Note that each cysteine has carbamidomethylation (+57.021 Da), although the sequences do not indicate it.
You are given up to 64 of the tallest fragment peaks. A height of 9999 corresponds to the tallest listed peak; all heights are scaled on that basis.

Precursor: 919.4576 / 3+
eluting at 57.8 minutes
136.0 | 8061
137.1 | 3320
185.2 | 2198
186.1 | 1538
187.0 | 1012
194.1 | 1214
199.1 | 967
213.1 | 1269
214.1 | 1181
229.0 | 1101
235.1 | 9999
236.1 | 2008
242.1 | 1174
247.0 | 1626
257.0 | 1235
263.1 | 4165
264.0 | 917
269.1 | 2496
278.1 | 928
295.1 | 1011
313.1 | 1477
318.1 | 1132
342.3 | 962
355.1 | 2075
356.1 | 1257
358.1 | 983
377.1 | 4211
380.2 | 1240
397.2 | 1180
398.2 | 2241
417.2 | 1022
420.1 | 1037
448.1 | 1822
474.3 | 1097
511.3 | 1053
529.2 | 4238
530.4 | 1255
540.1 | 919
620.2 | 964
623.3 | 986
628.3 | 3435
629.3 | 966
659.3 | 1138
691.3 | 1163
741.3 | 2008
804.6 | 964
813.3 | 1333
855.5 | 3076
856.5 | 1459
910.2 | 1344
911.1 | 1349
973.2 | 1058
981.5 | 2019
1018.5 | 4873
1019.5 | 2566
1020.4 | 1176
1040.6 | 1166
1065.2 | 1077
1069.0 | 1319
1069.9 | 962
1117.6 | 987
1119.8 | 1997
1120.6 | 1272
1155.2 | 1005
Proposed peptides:
1) YVNAATGK[Label:13C(6)15N(2)]PAPMISDDVYNIVMENK[Label:13C(6)15N(2)] - very high
Modifications: a heavy SILAC label on K8 and a heavy SILAC label on K25
Precursor mass error: -0.8 ppm
Source protein: Ribonucleoside-diphosphate reductase large chain 1 (RNR1, P21524)
Location: 104-128
Taxon: Saccharomyces cerevisiae
Peak labels:
136.0 | 8061 imm. Y
137.1 | 3320 ?
185.2 | 2198 ?
186.1 | 1538 ?
187.0 | 1012 ?
194.1 | 1214 ?
199.1 | 967 ?
213.1 | 1269 ?
214.1 | 1181 ?
229.0 | 1101 ?
235.1 | 9999 a2
236.1 | 2008 ?
242.1 | 1174 ?
247.0 | 1626 ?
257.0 | 1235 ?
263.1 | 4165 b2
264.0 | 917 ?
269.1 | 2496 y2
278.1 | 928 ?
295.1 | 1011 ?
313.1 | 1477 ?
318.1 | 1132 ?
342.3 | 962 ?
355.1 | 2075 ?
356.1 | 1257 ?
358.1 | 983 ?
377.1 | 4211 b3
380.2 | 1240 y3-H2O
397.2 | 1180 ?
398.2 | 2241 y3
417.2 | 1022 ?
420.1 | 1037 a4
448.1 | 1822 b4
474.3 | 1097 ?
511.3 | 1053 ?
529.2 | 4238 y4
530.4 | 1255 ?
540.1 | 919 ?
620.2 | 964 b6
623.3 | 986 ?
628.3 | 3435 y5
629.3 | 966 y5 M+1
659.3 | 1138 b7-H2O
691.3 | 1163 ?
741.3 | 2008 y6
804.6 | 964 ?
813.3 | 1333 b8
855.5 | 3076 y7
856.5 | 1459 y7 M+1
910.2 | 1344 ?
911.1 | 1349 ?
973.2 | 1058 ?
981.5 | 2019 b10
1018.5 | 4873 y8
1019.5 | 2566 y8 M+1
1020.4 | 1176 ?
1040.6 | 1166 y18^2
1065.2 | 1077 b20^2
1069.0 | 1319 y19^2
1069.9 | 962 ?
1117.6 | 987 y9
1119.8 | 1997 y20^2
1120.6 | 1272 ?
1155.2 | 1005 y21^2

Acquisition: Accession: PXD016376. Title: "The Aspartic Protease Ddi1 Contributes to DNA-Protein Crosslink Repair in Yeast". The sample was taken from Saccharomyces cerevisiae. The sample: material: chromatin fraction. enzyme=trypsin. MS2 spectra: HCD, acquired on Orbitrap Fusion. Fragment masses are of low resolution, good to about 0.5 m/z.